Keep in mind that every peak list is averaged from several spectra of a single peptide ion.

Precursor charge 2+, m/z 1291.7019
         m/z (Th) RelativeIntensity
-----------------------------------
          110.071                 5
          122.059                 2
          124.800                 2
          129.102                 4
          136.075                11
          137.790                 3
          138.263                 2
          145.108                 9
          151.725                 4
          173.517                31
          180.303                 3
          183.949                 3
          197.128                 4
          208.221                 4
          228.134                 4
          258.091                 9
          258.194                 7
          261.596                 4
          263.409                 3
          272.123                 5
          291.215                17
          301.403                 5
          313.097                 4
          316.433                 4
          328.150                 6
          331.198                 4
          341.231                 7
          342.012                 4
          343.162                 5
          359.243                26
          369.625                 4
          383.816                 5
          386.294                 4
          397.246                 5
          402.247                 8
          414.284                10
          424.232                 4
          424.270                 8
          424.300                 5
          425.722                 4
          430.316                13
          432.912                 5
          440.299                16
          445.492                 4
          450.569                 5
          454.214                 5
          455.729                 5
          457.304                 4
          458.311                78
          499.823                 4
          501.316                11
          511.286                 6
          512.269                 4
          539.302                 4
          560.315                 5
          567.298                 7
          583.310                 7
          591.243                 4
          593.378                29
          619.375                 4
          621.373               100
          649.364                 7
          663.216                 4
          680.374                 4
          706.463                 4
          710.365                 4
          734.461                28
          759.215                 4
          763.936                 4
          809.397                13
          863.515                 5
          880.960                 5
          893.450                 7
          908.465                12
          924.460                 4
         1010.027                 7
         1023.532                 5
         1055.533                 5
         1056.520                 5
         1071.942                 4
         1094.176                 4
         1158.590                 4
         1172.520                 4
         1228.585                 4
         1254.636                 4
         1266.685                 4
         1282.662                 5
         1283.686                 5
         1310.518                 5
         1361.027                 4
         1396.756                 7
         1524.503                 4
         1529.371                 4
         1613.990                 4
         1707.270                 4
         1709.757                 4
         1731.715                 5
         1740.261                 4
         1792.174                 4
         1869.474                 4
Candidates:
- (itraq4)-LTVYIPC(cam)PVLLNFVC(cam)TEQK(itraq4) (confidence 99%)
Modified residues: an iTRAQ 4-plex tag on the N-terminus, carbamidomethylation on C7, carbamidomethylation on C15 and an iTRAQ 4-plex tag on K19
Chemical formula: C113[13C]6H192N26[15N]2O31S2
Monoisotopic mass: 2581.3892 Da
Share of listed intensity explained: 55%
Backbone bonds with an ion: 11 of 18
Peak assignments:
136.075 → Y immonium
145.108 → tag ion
197.128 → int. PV
228.134 → int. LN
258.091 → int. PC(cam)
258.194 → b1
291.215 → y1
341.231 → b2-H2O
359.243 → b2
402.247 → y2-NH3
430.316 → a3
440.299 → b3-H2O
454.214 → int. PC(cam)PV
458.311 → b3
567.298 → int. PC(cam)PVL
593.378 → a4
621.373 → b4
649.364 → y4
680.374 → int. PC(cam)PVLL
706.463 → a5
734.461 → b5
809.397 → y5
908.465 → y6
1055.533 → y7
1056.520 → y7 iso1
1282.662 → y9
1283.686 → y9 iso1

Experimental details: Species: Plasmodium falciparum. MS2 fragmentation method: HCD.